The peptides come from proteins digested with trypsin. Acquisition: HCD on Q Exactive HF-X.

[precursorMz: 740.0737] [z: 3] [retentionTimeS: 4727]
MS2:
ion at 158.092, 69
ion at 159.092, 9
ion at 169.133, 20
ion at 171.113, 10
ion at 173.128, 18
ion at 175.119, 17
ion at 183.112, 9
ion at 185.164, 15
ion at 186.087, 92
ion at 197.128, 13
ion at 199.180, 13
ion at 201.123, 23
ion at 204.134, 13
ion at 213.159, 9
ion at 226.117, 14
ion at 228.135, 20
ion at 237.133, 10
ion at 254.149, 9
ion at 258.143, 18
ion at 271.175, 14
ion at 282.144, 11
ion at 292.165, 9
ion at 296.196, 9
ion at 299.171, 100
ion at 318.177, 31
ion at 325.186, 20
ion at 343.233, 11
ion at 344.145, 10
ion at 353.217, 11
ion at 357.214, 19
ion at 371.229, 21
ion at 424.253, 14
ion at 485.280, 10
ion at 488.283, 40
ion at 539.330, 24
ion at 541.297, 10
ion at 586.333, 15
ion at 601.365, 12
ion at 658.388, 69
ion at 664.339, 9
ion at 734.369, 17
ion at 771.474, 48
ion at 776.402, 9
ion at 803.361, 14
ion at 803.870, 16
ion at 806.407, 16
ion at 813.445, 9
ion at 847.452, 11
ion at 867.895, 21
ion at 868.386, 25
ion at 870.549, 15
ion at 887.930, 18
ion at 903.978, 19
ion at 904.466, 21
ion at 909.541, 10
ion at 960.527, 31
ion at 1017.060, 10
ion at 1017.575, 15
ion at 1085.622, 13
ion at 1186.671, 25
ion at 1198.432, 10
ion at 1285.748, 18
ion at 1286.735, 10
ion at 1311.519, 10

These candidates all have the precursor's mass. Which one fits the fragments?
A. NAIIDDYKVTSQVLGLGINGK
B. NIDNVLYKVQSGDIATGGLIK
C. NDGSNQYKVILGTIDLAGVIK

It's A: NAIIDDYKVTSQVLGLGINGK.

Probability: 99%
Fragment ions:
158.09  a2
171.11  internal LG
173.13  internal VT-CO
183.11  internal VT-H2O
185.16  internal VL-CO
186.09  b2
201.12  internal VT
204.13  y2
213.16  internal VL
228.14  internal QV
271.18  a3
282.14  b3-NH3
292.17  internal YK
299.17  b3
318.18  y3
344.15  internal IDD
488.28  y5
601.37  y6
658.39  y7
771.47  y8
870.55  y9
903.98  y17²⁺
960.53  y18²⁺
1017.06  y19²⁺
1085.62  y11
1186.67  y12
1285.75  y13